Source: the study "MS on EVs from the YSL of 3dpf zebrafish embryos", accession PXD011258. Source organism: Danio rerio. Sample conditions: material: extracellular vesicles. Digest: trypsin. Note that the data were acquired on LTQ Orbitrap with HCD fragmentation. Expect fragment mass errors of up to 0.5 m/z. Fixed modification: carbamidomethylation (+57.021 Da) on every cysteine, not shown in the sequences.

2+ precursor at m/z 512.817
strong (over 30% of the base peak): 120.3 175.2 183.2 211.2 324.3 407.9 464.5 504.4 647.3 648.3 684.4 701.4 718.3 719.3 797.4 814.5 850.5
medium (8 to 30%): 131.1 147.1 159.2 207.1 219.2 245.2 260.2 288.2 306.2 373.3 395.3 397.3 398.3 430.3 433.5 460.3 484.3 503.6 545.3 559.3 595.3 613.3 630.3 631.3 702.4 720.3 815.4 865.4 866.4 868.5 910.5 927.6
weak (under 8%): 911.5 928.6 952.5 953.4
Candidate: PLLAAEVRR
Match confidence: very high
Competing matches: none close
Modifications: none | Formula: C45H81N15O12 | Calculated mass: 1023.6189 Da | Bond coverage: 7 of 8 | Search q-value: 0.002
Peaks accounted for:
  175.2 y1 +R
  430.3 y3 +VR
  559.3 y4 +E
  630.3 y5 +A
  701.4 y6 +A
  814.5 y7 +L
  407.9 y7 2+
  927.6 y8 +L
  464.5 y8 2+
  211.2 b2 +PL
  324.3 b3 +L
  395.3 b4 +A
  595.3 b6 +AE
  850.5 b8 +VR
  306.2 b3-H2O
  183.2 a2
  503.6 prec-H2O 2+
  631.3 y5 isotope
  702.4 y6 isotope
  815.4 y7 isotope
  928.6 y8 isotope